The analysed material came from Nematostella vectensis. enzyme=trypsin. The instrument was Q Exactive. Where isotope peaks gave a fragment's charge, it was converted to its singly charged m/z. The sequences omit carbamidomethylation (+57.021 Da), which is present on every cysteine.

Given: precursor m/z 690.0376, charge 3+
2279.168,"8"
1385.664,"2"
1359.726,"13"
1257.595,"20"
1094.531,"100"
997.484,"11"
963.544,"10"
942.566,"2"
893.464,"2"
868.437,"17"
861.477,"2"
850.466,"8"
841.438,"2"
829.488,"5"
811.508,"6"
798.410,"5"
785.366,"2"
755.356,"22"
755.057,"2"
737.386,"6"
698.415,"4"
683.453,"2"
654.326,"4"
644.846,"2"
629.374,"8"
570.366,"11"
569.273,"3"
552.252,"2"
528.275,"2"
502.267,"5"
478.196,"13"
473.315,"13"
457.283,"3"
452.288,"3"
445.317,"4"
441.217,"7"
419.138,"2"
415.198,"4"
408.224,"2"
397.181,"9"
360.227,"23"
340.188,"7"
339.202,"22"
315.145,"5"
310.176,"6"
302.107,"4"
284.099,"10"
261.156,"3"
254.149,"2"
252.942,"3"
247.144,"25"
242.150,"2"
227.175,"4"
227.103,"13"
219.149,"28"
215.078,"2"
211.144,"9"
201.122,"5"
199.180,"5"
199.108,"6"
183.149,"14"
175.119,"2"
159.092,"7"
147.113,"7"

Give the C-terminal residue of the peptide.
Lysine, K.

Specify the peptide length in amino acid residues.
Peptide length = 16 residues.

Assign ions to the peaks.
147.113: y1 +K, 310.176: y2 +Y, 441.217: y3 +M, 569.273: y4 +Q, 755.356: y5 +W, 868.437: y6 +I, 997.484: y7 +E, 1094.531: y8 +P, 1257.595: y9 +Y, 1385.664: y10 +Q, 798.410: y12(2+) +PI, 247.144: b2 +FV, 360.227: b3 +I, 473.315: b4 +L, 570.366: b5 +P, 683.453: b6 +I, 811.508: b7 +Q, 552.252: y4-17, 219.149: a2, 445.317: a4, 183.149: int. LP-28, 199.108: int. PE-28, 199.180: int. IL-28, 211.144: int. LP, 227.103: int. PE, 227.175: int. IL, 242.150: int. IQ, 315.145: int. WQ, 339.202: int. PIQ, 340.188: int. PEI, 452.288: int. LPIQ, 502.267: int. PIQY, 654.326: int. PEIWQ, 785.366: int. PEIWQM, 159.092: immonium W

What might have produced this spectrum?
FVILPIQYPEIWQMYK, firm, 99%